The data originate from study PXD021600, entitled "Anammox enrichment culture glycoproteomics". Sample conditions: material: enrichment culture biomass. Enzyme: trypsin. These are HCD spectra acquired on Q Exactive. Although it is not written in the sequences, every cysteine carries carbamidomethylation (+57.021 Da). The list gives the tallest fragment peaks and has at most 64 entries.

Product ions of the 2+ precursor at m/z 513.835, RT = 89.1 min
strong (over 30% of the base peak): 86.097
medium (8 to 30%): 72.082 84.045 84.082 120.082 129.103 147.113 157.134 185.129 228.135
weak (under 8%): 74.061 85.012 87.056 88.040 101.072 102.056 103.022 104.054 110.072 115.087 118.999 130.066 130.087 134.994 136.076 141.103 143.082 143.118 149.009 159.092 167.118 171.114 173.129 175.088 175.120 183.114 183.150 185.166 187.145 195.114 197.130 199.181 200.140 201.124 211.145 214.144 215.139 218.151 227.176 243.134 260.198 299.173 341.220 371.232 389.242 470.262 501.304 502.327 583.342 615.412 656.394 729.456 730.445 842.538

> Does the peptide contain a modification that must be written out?
Modifications to report: none.

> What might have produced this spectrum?
  ALINLLELK [99%]

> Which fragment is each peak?
86.097 (L/I immonium) | 157.134 (a2) | 129.103 (y1-H2O) | 84.082 (K-NH3 immonium) | 185.129 (b2) | 147.113 (y1) | 228.135 (internal IN) | 84.045 (E-H2O immonium) | 130.087 (y1-NH3) | 260.198 (y2) | 341.220 (internal LIN) | 729.456 (y6) | 102.056 (E immonium) | 842.538 (y7) | 615.412 (y5) | 371.232 (y3-H2O) | 470.262 (internal NLLE) | 502.327 (y4) | 199.181 (internal LI-CO) | 215.139 (internal LE-CO) | 243.134 (internal LE) | 200.140 (internal IN-CO) | 389.242 (y3) | 227.176 (internal LI) | 87.056 (N immonium) | 167.118 (b2-H2O)